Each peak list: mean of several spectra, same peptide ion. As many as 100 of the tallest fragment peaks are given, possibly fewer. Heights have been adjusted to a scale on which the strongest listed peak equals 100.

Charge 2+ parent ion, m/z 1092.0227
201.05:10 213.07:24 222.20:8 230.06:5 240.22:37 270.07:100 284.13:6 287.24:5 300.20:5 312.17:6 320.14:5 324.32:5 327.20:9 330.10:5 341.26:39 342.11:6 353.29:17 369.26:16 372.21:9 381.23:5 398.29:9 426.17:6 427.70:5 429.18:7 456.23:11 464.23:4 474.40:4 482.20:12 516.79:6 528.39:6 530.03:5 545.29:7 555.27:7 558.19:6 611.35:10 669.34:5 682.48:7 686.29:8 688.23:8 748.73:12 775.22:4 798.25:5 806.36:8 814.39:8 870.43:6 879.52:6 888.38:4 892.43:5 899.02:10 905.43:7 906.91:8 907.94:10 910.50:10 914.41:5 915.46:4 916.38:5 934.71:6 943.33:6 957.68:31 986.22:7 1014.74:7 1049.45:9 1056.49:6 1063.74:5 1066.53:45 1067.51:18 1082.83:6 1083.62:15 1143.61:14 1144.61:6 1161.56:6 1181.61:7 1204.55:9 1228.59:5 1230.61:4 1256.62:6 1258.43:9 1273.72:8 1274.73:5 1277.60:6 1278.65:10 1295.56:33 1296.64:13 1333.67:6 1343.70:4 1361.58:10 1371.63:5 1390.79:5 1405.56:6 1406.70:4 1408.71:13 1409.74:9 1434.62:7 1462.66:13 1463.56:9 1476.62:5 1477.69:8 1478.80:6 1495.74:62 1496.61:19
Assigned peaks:
270.07  b3
1495.74  y13
1066.53  y9
341.26  a4
1295.56  y11
957.68  y17(2+)
1496.61  y13 13C
1067.51  y9 13C
353.29  y3
369.26  b4
1296.64  y11 13C
1408.71  y12
482.20  y4
899.02  y16-H2O(2+)
910.50  y8
907.94  y16(2+)
611.35  y5
1278.65  y11-NH3
1409.74  y12 13C
1049.45  y9-NH3
398.29  a5
688.23  b7
1477.69  y13-H2O
1181.61  y10
555.27  b6-H2O
545.29  a6
682.48  y6
1256.62  b12-NH3
879.52  y15(2+)
426.17  b5
870.43  b9-H2O
1277.60  y11-H2O
892.43  y8-H2O
1390.79  y12-H2O
888.38  b9
464.23  y4-H2O
775.22  b8
Candidate sequences: {"GPDVGFDSINDRPMAEEL(+6)SK": 0.99}
Modified residues: a heavy SILAC label on L18; Formula: C86[13C]6H145N25O34S; Calculated monoisotopic mass: 2182.0308 Da; Explained intensity: 55%; Cleavages seen: 13 of 19; Protein: Uronate isomerase (uxaC, P0A8G3); Protein positions: 313-332; Taxon: Escherichia coli; Order not shown by the fragments: G1-D3, F6-D7, P13-M14, L18-K20

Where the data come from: Sample: Escherichia coli. Note that fragmentation was by HCD. Low-resolution MS/MS; allow 0.5 m/z on fragment masses.